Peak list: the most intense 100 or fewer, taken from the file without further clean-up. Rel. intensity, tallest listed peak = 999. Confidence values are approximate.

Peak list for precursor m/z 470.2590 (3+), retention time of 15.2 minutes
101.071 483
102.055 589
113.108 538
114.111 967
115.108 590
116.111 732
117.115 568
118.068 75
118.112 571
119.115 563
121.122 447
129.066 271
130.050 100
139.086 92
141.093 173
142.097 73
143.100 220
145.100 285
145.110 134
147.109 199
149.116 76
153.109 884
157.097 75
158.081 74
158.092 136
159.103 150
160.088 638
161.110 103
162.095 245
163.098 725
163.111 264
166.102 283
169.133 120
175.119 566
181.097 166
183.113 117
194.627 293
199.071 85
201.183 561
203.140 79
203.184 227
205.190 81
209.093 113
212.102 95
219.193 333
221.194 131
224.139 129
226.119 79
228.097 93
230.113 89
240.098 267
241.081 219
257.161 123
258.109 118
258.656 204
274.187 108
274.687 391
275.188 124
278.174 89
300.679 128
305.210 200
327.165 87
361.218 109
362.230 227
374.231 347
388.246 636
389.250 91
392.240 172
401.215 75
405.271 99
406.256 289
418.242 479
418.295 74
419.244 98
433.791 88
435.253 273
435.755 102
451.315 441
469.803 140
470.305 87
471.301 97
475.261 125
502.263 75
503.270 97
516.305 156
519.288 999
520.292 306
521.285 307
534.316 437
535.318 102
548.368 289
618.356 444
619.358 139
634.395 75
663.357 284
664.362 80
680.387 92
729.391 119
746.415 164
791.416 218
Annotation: [(175.119, "y1 +R"), (274.187, "y2 +V"), (361.218, "y3 +S"), (418.242, "y4 +G"), (519.288, "y5 +T"), (618.356, "y6 +V"), (746.415, "y7 +Q"), (502.263, "y9^2 +QE"), (406.256, "b1 +(+304.21)-T"), (534.316, "b2 +Q"), (663.357, "b3 +E"), (791.416, "b4 +Q"), (158.092, "y1-NH3"), (257.161, "y2-NH3"), (401.215, "y4-NH3"), (300.679, "y6-H2O^2"), (729.391, "y7-NH3"), (516.305, "b2-H2O"), (101.071, "imm Q"), (102.055, "imm E"), (305.210, "intact tag"), (113.108, "reporter ion"), (114.111, "reporter ion"), (115.108, "reporter ion"), (116.111, "reporter ion"), (117.115, "reporter ion"), (118.112, "reporter ion"), (119.115, "reporter ion"), (121.122, "reporter ion"), (419.244, "y4 isotope"), (520.292, "y5 isotope"), (535.318, "b2 isotope"), (619.358, "y6 isotope"), (664.362, "b3 isotope")]
Candidate sequences:
  (+304.21)-TQEQVTGSVR - 99%
PTMs: an iTRAQ 8-plex tag on the N-terminus
Chemical formula: C51[13C]7H101N18[15N]O21
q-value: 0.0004
Source protein: Argininosuccinate synthase (argG, B0JM14)
Position in protein: 333-342
Observed mass: 1407.755 Da

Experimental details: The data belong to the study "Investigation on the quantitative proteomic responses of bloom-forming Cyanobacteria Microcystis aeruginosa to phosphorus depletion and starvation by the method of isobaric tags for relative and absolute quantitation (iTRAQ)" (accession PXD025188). The origin of the sample is Microcystis aeruginosa. Conditions of this sample: strain: FACHB-905; material: cells; medium: BG-11 with varied phosphorus; time: 7 days; mixed conditions: phosphorus 5.4 mg/L (2 replicates), 0.054 mg/L (3 replicates), 0 mg/L (3 replicates); fraction: SCX fraction 5. enzyme=trypsin. Measured on Q Exactive HF (HCD).